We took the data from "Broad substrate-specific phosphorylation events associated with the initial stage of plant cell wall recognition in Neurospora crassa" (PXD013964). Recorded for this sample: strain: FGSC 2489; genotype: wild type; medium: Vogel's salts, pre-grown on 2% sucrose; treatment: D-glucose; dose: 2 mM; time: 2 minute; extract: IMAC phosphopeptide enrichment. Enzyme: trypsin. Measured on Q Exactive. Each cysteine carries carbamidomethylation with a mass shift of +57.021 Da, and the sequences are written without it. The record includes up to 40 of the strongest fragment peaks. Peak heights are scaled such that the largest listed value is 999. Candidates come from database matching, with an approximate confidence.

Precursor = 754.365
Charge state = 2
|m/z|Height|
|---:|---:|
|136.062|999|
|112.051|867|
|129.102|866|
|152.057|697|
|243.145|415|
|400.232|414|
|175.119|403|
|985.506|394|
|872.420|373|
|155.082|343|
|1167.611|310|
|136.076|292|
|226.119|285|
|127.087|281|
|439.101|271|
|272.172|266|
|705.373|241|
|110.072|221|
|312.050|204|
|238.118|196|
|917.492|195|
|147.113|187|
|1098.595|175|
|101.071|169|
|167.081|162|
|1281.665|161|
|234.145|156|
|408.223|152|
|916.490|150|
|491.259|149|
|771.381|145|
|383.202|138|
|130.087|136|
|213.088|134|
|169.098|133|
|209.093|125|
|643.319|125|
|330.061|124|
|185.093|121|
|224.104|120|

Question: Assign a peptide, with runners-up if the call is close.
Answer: KNS[+79.9663]ILTQNEPQR
Match confidence: 99%

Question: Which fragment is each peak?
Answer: y(1) +R (175.119); y(3) +PQ (400.232); y(5) +NE (643.319); y(6) +Q (771.381); y(7) +T (872.420); y(8) +L (985.506); y(9) +I (1098.595); b(2) +KN (243.145); y(3)-NH3 (383.202); y(10)-H3PO4 (1167.611); y(11)-H3PO4 (1281.665); b(2)-NH3 (226.119); precursor-H3PO4 2+ (705.373); imm. Q (101.071)

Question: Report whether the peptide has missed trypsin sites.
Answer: 1, namely after K1.